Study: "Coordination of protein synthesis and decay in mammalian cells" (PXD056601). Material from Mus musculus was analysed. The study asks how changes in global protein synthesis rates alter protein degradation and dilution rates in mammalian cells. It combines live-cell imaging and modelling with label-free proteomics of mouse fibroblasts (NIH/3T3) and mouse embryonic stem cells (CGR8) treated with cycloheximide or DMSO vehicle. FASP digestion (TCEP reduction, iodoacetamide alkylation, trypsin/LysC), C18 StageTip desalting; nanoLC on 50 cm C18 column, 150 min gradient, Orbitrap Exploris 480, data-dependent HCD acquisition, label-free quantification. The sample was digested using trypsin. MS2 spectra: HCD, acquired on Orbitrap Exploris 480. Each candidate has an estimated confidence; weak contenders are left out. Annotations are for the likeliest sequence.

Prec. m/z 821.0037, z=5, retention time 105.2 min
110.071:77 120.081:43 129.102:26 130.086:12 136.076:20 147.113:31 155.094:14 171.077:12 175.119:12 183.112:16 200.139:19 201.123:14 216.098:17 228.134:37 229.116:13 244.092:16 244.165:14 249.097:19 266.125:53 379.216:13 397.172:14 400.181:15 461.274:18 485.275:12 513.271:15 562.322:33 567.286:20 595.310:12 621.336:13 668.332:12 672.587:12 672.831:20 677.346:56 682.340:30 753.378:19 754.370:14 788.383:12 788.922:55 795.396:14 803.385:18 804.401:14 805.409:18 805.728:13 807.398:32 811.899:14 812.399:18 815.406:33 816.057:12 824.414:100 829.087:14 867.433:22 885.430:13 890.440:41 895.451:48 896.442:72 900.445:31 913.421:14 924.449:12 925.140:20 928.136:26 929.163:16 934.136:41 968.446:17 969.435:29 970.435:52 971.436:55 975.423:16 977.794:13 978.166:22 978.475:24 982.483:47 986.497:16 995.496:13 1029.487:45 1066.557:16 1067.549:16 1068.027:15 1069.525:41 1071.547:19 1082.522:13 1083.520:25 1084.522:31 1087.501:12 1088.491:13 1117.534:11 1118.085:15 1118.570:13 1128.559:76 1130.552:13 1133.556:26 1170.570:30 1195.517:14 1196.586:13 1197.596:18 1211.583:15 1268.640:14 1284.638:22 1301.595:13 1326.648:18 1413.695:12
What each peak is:
* 147.113 = y1 +K
* 461.274 = y4 +SQV
* 562.322 = y5 +T
* 677.346 = y6 +D
* 824.414 = y7 +F
* 895.451 = y8 +A
* 982.483 = y9 +S
* 1069.525 = y10 +S
* 1170.570 = y11 +T
* 1301.595 = y12 +M
* 266.125 = b2 +HQ
* 379.216 = b3 +L
* 621.336 = b5 +LE
* 807.398 = b7 +AD
* 672.831 = b12^2
* 986.497 = b17^2
* 805.409 = b21^3
* 829.087 = b22^3 +A
* 867.433 = b23^3 +D
* 896.442 = b24^3 +S
* 934.136 = b25^3 +L
* 129.102 = y1-H2O
* 130.086 = y1-NH3
* 249.097 = b2-NH3
* 1197.596 = b11-H2O
* 1326.648 = b12-H2O
* 110.071 = imm H
* 120.081 = imm F
Proposed peptide: HQLLEADISAHEDRLKDLNSQADSLMTSSAFDTSQVK
Match confidence: 98%
Modified residues: none
Mass error: +1.6 ppm
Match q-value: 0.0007
Taxon: Mus musculus
Observed mass: 4099.982 Da
Likely co-fragmented peptide: LNEGVVEFASYGDLK (2+, m/z 820.91): b2 228.134, b5 513.271, y5 595.310, y6 682.340, y7 753.378, y8 900.445, y9 1029.487, y10 1128.559, y13 1413.695